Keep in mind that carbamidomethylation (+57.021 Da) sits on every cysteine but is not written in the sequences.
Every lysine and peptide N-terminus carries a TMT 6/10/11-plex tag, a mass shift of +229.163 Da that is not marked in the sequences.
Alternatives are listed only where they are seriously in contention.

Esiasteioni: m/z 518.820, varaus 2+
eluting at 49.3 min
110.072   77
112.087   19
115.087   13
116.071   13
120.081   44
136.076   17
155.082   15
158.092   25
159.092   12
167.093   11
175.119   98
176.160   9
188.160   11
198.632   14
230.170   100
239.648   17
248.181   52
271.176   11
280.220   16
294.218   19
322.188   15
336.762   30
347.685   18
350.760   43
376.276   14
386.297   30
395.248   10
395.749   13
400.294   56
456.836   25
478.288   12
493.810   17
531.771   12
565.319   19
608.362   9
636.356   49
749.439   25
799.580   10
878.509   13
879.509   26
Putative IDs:
- TFSALIR (confidence 0.99)
Monoisotopic mass: 1035.6280 Da | Explained intensity: 39% | Bond coverage: 5 of 6
Identified fragments:
230.17  whole tag
175.12  y1
636.36  b4
120.08  imm F
158.09  y1-17
749.44  b5
565.32  b3
112.09  imm R-17
478.29  b2
271.18  y2-17
608.36  a4

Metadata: Biological source: Synechococcus elongatus PCC 7942 = FACHB-805. Sample conditions: strain: PCC 7942. Proteolysis: trypsin. MS used: Q Exactive HF.